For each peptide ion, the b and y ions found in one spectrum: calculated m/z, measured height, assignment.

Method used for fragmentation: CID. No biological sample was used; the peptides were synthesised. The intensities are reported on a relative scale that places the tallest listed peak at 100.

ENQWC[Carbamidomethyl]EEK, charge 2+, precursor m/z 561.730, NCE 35
pic 244.093 / 4.0 [b2]
pic 276.155 / 26.0 [y2]
pic 372.151 / 5.0 [b3]
pic 405.198 / 27.0 [y3]
pic 440.187 / 25.0 [y6++]
pic 497.208 / 6.0 [y7++]
pic 565.229 / 7.0 [y4]
pic 718.261 / 3.0 [b5]
pic 751.308 / 100.0 [y5]
pic 847.304 / 4.0 [b6]
pic 879.367 / 16.0 [y6]
pic 976.346 / 3.0 [b7]

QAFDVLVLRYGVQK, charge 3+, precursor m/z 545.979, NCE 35
pic 200.103 / 2.0 [b2]
pic 275.171 / 1.0 [y2]
pic 347.171 / 1.0 [b3]
pic 374.240 / 1.0 [y3]
pic 375.716 / 7.0 [y6++]
pic 431.261 / 3.0 [y4]
pic 432.259 / 30.0 [y7++]
pic 462.198 / 2.0 [b4]
pic 481.793 / 48.0 [y8++]
pic 538.335 / 100.0 [y9++]
pic 587.869 / 70.0 [y10++]
pic 594.325 / 13.0 [y5]
pic 645.382 / 88.0 [y11++]
pic 681.382 / 2.0 [b12++]
pic 718.917 / 95.0 [y12++]
pic 745.412 / 10.0 [b13++]
pic 750.426 / 1.0 [y6]
pic 754.435 / 10.0 [y13++]
pic 863.510 / 2.0 [y7]

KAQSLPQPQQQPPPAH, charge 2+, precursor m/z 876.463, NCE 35
pic 324.167 / 5.0 [y3]
pic 328.198 / 2.0 [b3]
pic 415.230 / 1.0 [b4]
pic 421.219 / 16.0 [y4]
pic 500.254 / 4.0 [y9++]
pic 518.272 / 63.0 [y5]
pic 528.314 / 28.0 [b5]
pic 612.810 / 3.0 [y11++]
pic 625.367 / 2.0 [b6]
pic 646.331 / 1.0 [y6]
pic 669.352 / 1.0 [y12++]
pic 753.425 / 26.0 [b7]
pic 774.389 / 1.0 [y7]
pic 776.897 / 2.0 [y14++]
pic 798.928 / 6.0 [b15++]
pic 812.416 / 3.0 [y15++]
pic 850.478 / 2.0 [b8]
pic 978.537 / 4.0 [b9]
pic 999.501 / 49.0 [y9]
pic 1106.595 / 9.0 [b10]
pic 1224.612 / 100.0 [y11]
pic 1234.654 / 75.0 [b11]
pic 1331.707 / 8.0 [b12]
pic 1337.696 / 5.0 [y12]
pic 1424.728 / 5.0 [y13]
pic 1428.759 / 2.0 [b13]
pic 1596.849 / 7.0 [b15]

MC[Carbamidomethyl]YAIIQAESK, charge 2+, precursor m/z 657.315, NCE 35
pic 234.145 / 7.0 [y2]
pic 292.078 / 29.0 [b2]
pic 363.187 / 5.0 [y3]
pic 394.729 / 7.0 [y7++]
pic 434.225 / 18.0 [y4]
pic 455.142 / 19.0 [b3]
pic 511.779 / 2.0 [y9++]
pic 526.179 / 24.0 [b4]
pic 562.283 / 30.0 [y5]
pic 591.795 / 17.0 [y10++]
pic 639.263 / 40.0 [b5]
pic 675.367 / 78.0 [y6]
pic 752.347 / 20.0 [b6]
pic 788.451 / 45.0 [y7]
pic 859.488 / 51.0 [y8]
pic 880.406 / 9.0 [b7]
pic 951.443 / 7.0 [b8]
pic 1022.552 / 100.0 [y9]
pic 1080.485 / 11.0 [b9]
pic 1167.517 / 3.0 [b10]
pic 1182.582 / 7.0 [y10]

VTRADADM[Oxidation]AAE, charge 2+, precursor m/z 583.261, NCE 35
pic 219.098 / 6.0 [y2]
pic 290.135 / 3.0 [y3]
pic 357.224 / 3.0 [b3]
pic 437.170 / 2.0 [y4]
pic 438.698 / 2.0 [b8++]
pic 474.216 / 31.0 [b9++]
pic 509.735 / 100.0 [b10++]
pic 533.727 / 2.0 [y10++]
pic 543.289 / 4.0 [b5]
pic 552.197 / 5.0 [y5]
pic 614.326 / 4.0 [b6]
pic 623.234 / 1.0 [y6]
pic 729.353 / 5.0 [b7]
pic 876.388 / 8.0 [b8]
pic 947.425 / 23.0 [b9]
pic 965.399 / 1.0 [y9]
pic 1018.462 / 22.0 [b10]

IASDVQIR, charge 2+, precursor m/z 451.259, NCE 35
pic 175.119 / 3.4 [y1]
pic 185.128 / 25.4 [b2]
pic 272.160 / 3.4 [b3]
pic 288.203 / 3.4 [y2]
pic 359.198 / 5.1 [y6++]
pic 387.187 / 5.1 [b4]
pic 416.262 / 10.2 [y3]
pic 486.256 / 5.1 [b5]
pic 515.330 / 8.5 [y4]
pic 614.314 / 1.7 [b6]
pic 630.357 / 8.5 [y5]
pic 717.389 / 100.0 [y6]
pic 727.398 / 3.4 [b7]
pic 788.426 / 11.9 [y7]

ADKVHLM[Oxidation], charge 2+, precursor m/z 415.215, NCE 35
pic 166.053 / 45.7 [y1]
pic 187.071 / 8.6 [b2]
pic 276.150 / 1.2 [b5++]
pic 279.137 / 60.5 [y2]
pic 315.166 / 7.4 [b3]
pic 322.183 / 100.0 [y5++]
pic 332.692 / 17.3 [b6++]
pic 379.697 / 44.4 [y6++]
pic 515.265 / 49.4 [y4]
pic 551.294 / 49.4 [b5]
pic 643.360 / 33.3 [y5]
pic 664.378 / 58.0 [b6]
pic 758.387 / 6.2 [y6]

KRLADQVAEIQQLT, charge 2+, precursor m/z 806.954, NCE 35
pic 285.203 / 1.0 [b2]
pic 361.208 / 2.0 [y3]
pic 398.287 / 2.0 [b3]
pic 469.325 / 2.0 [b4]
pic 489.267 / 3.0 [y4]
pic 506.283 / 3.0 [b9++]
pic 562.825 / 5.0 [b10++]
pic 584.352 / 23.0 [b5]
pic 602.351 / 3.0 [y5]
pic 626.854 / 9.0 [b11++]
pic 690.883 / 31.0 [b12++]
pic 712.410 / 8.0 [b6]
pic 731.393 / 2.0 [y6]
pic 747.425 / 100.0 [b13++]
pic 811.478 / 5.0 [b7]
pic 882.516 / 13.0 [b8]
pic 901.499 / 2.0 [y8]
pic 1011.558 / 21.0 [b9]
pic 1029.557 / 8.0 [y9]
pic 1124.642 / 25.0 [b10]
pic 1252.701 / 14.0 [b11]
pic 1380.759 / 2.0 [b12]
pic 1484.807 / 1.0 [y13]